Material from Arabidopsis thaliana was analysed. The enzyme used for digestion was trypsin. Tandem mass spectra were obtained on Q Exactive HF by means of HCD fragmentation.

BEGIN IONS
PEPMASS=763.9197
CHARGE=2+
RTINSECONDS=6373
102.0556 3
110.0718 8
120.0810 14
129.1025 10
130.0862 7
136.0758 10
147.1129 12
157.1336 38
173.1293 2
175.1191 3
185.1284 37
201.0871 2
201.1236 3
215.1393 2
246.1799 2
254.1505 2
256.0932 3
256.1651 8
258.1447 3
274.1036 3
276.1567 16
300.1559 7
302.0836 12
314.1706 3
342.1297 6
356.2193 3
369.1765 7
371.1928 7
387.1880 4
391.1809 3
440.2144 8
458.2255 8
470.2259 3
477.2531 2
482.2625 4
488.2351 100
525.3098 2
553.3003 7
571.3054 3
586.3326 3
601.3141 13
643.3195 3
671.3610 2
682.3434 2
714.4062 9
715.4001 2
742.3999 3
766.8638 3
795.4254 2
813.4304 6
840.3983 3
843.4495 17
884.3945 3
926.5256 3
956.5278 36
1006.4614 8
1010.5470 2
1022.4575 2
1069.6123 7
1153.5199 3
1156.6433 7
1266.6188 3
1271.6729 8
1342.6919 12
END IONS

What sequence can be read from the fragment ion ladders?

The uncharged mass of the precursor at m/z 763.9197 (2+) is 1525.825 Da.

From a start of water plus a proton (19.018), the y ions read from the C-terminal end:
y1 147.1129: +128.0951 = K
y2 276.1567: +129.0438 = E
y3 391.1809: +115.0242 = D
y4 488.2351: +97.0542 = P
y5 601.3141: +113.0790 = L/I
y6 714.4062: +113.0921 = L/I
y7 843.4495: +129.0433 = E
y8 956.5278: +113.0783 = L/I
y9 1069.6123: +113.0845 = L/I
y10 1156.6433: +87.0310 = S
y11 1271.6729: +115.0296 = D
y12 1342.6919: +71.0190 = A
Between the last y ion and the whole peptide (MH+): 184.14 = a gap consistent with A + L/I

Series: b; read from: N-terminus; start: a proton (1.007):
b2 185.1284: +184.1211 = a gap consistent with A + L/I
b3 256.1651: +71.0367 = A
b4 371.1928: +115.0277 = D
b5 458.2255: +87.0327 = S
b6 571.3054: +113.0799 = L/I
b8 813.4304: +242.1250 = a gap consistent with E + L/I, or K + N
b9 926.5256: +113.0952 = L/I

These singly charged ions give only part of the sequence: [184.1211 Da]ADSLLELLPDEK. L = Leu or Ile.

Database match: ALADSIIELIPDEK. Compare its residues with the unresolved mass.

- AL: calculated 184.121, observed 184.1211
The peptide's calculated mass is 1525.824 Da.

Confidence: 99%
Annotated peaks: 488.2351: y4 | 157.1336: a2 | 185.1284: b2 | 956.5278: y8 | 843.4495: y7 | 276.1567: y2 | 601.3141: y5 | 147.1129: y1 | 1342.6919: y12 | 129.1025: y1-H2O | 714.4062: y6 | 458.2255: b5 | 1271.6729: y11 | 256.1651: b3 | 440.2144: b5-H2O | 371.1928: b4 | 553.3003: b6-H2O | 130.0862: y1-NH3 | 1069.6123: y9 | 1156.6433: y10 | 300.1559: internal-LAD | 813.4304: b8 | 342.1297: internal-PDE | 387.1880: internal-LADS | 102.0556: Imm-E | 274.1036: internal-ADS | 470.2259: y4-H2O | 258.1447: y2-H2O | 571.3054: b6 | 201.1236: internal-SI | 926.5256: b9 | 256.0932: internal-ADS-H2O | 391.1809: y3 | 356.2193: internal-IIE | 795.4254: b8-H2O | 173.1293: internal-SI-CO
Looks chimeric with: RATGQEYAEFLHEFMC(cam)AVK [z=3] - 246.1799: y2 | 643.3195: b6 | 884.3945: y7 | 1006.4614: b9 | 1153.5199: b10 | 1266.6188: b11